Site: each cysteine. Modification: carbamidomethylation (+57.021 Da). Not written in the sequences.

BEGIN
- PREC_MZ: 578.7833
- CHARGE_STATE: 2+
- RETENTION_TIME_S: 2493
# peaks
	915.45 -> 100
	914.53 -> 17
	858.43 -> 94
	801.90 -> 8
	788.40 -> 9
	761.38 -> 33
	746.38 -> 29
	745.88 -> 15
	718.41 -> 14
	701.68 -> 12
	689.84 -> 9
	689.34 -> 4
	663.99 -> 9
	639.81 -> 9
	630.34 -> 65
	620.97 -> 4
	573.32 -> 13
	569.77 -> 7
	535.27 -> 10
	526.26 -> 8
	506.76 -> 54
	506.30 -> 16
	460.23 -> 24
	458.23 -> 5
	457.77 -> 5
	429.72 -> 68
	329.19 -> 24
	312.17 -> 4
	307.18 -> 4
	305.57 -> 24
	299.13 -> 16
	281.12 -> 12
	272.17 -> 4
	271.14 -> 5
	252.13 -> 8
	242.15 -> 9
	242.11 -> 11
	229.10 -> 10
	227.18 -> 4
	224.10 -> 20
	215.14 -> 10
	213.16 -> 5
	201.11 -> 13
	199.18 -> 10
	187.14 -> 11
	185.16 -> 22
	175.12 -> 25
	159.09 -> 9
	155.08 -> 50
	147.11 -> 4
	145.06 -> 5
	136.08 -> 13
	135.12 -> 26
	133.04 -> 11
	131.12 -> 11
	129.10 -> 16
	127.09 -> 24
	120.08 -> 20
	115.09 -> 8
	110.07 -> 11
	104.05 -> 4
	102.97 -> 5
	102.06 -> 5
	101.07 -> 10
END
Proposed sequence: SGPGPMGLMGPR [0.99]
PTMs: none; Molecular formula: C48H81N15O14S2; Taxon: Mus musculus; Neutral mass: 1155.552 Da; Termini: one end was not made by the enzyme
Peak identities: 104.05 [M immonium], 127.09 [internal GP-CO], 145.06 [b2], 155.08 [internal GP], 175.12 [y1], 201.11 [internal PM-CO], 224.10 [b3-H2O], 229.10 [internal PM], 242.11 [b3], 252.13 [internal PGP], 271.14 [a4], 272.17 [y2], 281.12 [b4-H2O], 299.13 [b4], 312.17 [y3-NH3], 329.19 [y3], 429.72 [y8^2], 458.23 [y9^2], 460.23 [y4], 506.76 [y10^2], 535.27 [y11^2], 569.77 [p-H2O^2], 573.32 [y5], 630.34 [y6], 761.38 [y7], 858.43 [y8], 915.45 [y9]

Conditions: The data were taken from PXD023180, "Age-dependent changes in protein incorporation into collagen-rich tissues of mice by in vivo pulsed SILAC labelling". The analysed material came from Mus musculus. Experimental condition: treatment: pulsed SILAC heavy lysine diet. Proteins were subjected to digestion with trypsin. Which fragmentation method? HCD.